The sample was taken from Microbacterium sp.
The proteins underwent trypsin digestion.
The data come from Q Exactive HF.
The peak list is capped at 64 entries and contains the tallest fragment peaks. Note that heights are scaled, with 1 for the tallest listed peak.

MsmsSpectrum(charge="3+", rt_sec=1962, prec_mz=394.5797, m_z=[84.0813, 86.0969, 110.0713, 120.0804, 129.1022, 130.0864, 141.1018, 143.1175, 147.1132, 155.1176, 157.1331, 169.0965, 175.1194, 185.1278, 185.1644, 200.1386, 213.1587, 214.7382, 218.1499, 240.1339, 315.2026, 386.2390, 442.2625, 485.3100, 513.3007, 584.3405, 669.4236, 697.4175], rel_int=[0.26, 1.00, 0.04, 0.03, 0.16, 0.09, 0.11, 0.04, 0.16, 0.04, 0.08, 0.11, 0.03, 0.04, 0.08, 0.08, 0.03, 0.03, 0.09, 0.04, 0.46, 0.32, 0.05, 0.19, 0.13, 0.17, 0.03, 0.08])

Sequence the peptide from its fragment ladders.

Neutral mass 1180.717 Da (precursor m/z 394.5797, 3+).

y ions: C-terminus first, starting mass water plus a proton (19.018):
y1 147.1132: +128.0954 = K
y2 218.1499: +71.0367 = A
y3 315.2026: +97.0527 = P
y4 386.2390: +71.0364 = A
y5 485.3100: +99.0710 = V
y7 669.4236: +184.1136 = perhaps A + L/I (order unknown)
Final y -> MH+: 512.30 = a gap (residues unknown)

From the N-terminus, the b series, with one proton (1.007) as its origin:
b2 200.1386: +199.1313 = perhaps A + K (order unknown)
b4 442.2625: +242.1239 = perhaps E + L/I, or K + N (order unknown)
b5 513.3007: +71.0382 = A
b6 584.3405: +71.0398 = A
b7 697.4175: +113.0770 = L/I

Partial sequence: (199.1313 Da)(242.1239 Da)AALVAPAK. Read L as L or I.

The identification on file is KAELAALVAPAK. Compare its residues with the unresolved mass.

KA accounts for the 199.1313 gap (calc. 199.132).
EL accounts for the 242.1239 gap (calc. 242.127).
Calculated mass 1180.718 Da; observed 1180.717 Da.

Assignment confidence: 99%
Matched peaks: 84.08 imm K-NH3, 86.10 imm L/I, 129.10 y1-H2O, 130.09 y1-NH3, 141.10 AP-CO internal, 147.11 y1, 157.13 LA-CO internal, 169.10 AP internal, 185.13 LA internal, 185.16 LV-CO internal, 200.14 b2, 213.16 LV internal, 218.15 y2, 240.13 APA internal, 315.20 y3, 386.24 y4, 442.26 b4, 485.31 y5, 513.30 b5, 584.34 b6, 669.42 y7, 697.42 b7